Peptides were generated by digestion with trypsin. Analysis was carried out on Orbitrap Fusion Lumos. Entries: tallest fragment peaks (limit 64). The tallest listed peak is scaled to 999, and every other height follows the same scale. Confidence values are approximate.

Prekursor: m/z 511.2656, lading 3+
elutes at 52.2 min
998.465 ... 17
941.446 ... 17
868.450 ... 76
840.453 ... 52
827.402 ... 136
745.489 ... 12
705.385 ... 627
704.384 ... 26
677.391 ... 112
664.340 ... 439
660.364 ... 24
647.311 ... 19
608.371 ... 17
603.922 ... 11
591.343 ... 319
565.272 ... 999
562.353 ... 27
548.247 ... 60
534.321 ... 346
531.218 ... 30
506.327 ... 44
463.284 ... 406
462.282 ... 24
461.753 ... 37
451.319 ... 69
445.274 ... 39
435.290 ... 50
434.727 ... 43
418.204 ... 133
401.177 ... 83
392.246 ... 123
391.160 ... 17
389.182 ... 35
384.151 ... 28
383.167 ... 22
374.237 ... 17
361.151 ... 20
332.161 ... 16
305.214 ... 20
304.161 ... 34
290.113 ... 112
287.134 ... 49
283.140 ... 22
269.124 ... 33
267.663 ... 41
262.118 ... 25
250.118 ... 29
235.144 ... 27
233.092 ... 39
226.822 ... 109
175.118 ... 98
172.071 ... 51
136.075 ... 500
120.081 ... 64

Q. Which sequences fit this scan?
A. (tmtpro)-SAAGNYVFNER, 0.99

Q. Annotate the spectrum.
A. imm(F) = 120.081; imm(Y) = 136.075; internal GN = 172.071; y1 = 175.118; internal FN = 262.118; y4^2 = 283.140; y2-NH3 = 287.134; y2 = 304.161; whole tag = 305.214; internal FNE = 391.160; b1 = 392.246; y3-NH3 = 401.177; y3 = 418.204; a2 = 435.290; b2-H2O = 445.274; b2 = 463.284; a3 = 506.327; b3 = 534.321; y4-NH3 = 548.247; y4 = 565.272; b4 = 591.343; y5-NH3 = 647.311; y5 = 664.340; a5 = 677.391; b5 = 705.385; y6 = 827.402; a6 = 840.453; b6 = 868.450; y7 = 941.446; y8 = 998.465